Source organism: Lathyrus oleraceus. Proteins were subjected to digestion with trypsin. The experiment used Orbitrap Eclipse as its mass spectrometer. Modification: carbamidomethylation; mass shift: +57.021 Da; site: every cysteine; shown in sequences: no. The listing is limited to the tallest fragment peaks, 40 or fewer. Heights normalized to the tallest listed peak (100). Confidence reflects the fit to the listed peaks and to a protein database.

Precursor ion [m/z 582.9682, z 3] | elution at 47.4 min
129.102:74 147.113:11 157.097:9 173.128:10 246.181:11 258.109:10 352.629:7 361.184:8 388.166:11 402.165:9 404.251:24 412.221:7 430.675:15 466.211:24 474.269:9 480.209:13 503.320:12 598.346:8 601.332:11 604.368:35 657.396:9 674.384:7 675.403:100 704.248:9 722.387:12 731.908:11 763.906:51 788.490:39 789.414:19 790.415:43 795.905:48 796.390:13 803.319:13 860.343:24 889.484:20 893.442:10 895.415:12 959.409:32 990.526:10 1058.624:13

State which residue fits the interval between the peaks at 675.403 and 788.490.
Gap of 113.087 observed, consistent with residue mass 113.084 for leucine or isoleucine (L/I).

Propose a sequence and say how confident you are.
{"GVM[Oxidation]M[Oxidation]THGNVLATVSAVK": 0.99}

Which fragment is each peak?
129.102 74 a2
147.113 11 y1
157.097 9 b2
173.128 10 unassigned
246.181 11 y2
258.109 10 unassigned
352.629 7 unassigned
361.184 8 unassigned
388.166 11 unassigned
402.165 9 unassigned
404.251 24 y4
412.221 7 unassigned
430.675 15 b8++
466.211 24 unassigned
474.269 9 unassigned
480.209 13 b9++
503.320 12 y5
598.346 8 y12++
601.332 11 unassigned
604.368 35 y6
657.396 9 y7-H2O
674.384 7 unassigned
675.403 100 y7
704.248 9 unassigned
722.387 12 y14++
731.908 11 unassigned
763.906 51 y15-CH4SO++
788.490 39 y8
789.414 19 unassigned
790.415 43 unassigned
795.905 48 y15++
796.390 13 unassigned
803.319 13 unassigned
860.343 24 b8
889.484 20 unassigned
893.442 10 unassigned
895.415 12 b9-CH4SO
959.409 32 b9
990.526 10 unassigned
1058.624 13 y11

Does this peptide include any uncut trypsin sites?
No missed cleavages.